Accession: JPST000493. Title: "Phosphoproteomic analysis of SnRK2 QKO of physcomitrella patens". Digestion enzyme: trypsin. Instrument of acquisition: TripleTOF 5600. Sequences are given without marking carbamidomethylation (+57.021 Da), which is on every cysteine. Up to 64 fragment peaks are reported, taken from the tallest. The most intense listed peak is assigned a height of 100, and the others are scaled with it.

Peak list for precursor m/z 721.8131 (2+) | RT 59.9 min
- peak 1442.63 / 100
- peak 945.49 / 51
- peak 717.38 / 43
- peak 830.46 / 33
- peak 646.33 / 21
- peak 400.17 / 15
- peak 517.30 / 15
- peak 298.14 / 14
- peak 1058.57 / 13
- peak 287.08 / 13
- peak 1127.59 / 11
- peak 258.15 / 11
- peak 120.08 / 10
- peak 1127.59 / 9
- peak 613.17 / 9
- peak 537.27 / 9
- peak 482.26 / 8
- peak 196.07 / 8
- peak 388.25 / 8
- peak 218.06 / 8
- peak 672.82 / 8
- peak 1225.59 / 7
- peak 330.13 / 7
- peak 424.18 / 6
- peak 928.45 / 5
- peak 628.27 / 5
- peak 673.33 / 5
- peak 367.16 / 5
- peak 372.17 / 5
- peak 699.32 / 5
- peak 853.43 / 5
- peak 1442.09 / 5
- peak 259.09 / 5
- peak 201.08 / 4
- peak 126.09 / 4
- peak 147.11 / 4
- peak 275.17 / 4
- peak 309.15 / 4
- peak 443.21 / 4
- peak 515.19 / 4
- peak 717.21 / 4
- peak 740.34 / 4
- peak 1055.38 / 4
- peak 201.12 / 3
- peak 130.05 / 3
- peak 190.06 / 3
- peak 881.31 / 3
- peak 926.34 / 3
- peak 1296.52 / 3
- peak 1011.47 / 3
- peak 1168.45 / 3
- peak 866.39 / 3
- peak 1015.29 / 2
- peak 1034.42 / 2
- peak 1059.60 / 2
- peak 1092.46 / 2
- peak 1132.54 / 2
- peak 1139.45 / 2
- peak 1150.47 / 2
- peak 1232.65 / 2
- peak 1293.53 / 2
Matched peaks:
147.11	y1
275.17	y2
388.25	y3
517.30	y4
646.33	y5
717.38	y6
830.46	y7
945.49	y8
1058.57	y9
1225.59	y10
218.06	b2
613.17	b5
926.34	b8
1055.38	b9
1168.45	b10
1296.52	b11
258.15	y2-NH3
928.45	y8-NH3
1127.59	y10-H3PO4
287.08	b3-H3PO4
400.17	b4-H3PO4
515.19	b5-H3PO4
628.27	b6-H3PO4
699.32	b7-H3PO4
1150.47	b10-H2O
672.82	precursor-H3PO4++
1442.63	precursor
201.08	int(AE)
Likeliest peptide: GCS[Phospho]LDLAEELQK - almost certain, 99%
Mods: phosphorylation on S3
Formula: C56H96N15O25PS
Backbone bonds with an ion: 10 of 11
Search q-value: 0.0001
Order not shown by the fragments: G1-C2